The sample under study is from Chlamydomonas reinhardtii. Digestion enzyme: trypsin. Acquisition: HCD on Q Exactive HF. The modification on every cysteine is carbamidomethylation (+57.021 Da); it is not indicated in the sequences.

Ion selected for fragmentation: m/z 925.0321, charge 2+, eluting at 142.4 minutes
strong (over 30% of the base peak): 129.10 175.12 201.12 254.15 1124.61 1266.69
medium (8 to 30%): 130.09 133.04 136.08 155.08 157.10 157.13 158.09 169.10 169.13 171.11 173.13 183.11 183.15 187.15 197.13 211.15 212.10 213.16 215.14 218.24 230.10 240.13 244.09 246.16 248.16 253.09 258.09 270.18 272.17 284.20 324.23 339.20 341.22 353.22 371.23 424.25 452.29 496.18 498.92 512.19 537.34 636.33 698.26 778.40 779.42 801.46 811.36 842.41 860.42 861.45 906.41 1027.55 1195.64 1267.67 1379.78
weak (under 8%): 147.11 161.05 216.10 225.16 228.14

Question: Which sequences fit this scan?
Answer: VGLTVLAAPPEALQATAAR
Probability correct: 99%

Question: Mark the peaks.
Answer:
y1+	175.12
y2+	246.16
y8+	801.46
y10+	1027.55
y11+	1124.61
y12+	1195.64
y13+	1266.69
y14+	1379.78
b2+	157.10
b3+	270.18
b4+	371.23
y1-NH3+	158.09
b4-H2O+	353.22
b5-H2O+	452.29
a2+	129.10
internal AP	169.10
internal GL	171.11
internal TV-CO	173.13
internal TV-H2O	183.11
internal LT-CO	187.15
internal LT-H2O	197.13
internal TV	201.12
internal VL	213.16
internal LT	215.14
internal AAP	240.13
internal VLA	284.20

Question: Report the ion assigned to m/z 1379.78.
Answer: Identity of m/z 1379.78: y14+ - the last 14 residues (LAAPPEALQATAAR), charge 1+.

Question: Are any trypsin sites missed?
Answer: None present.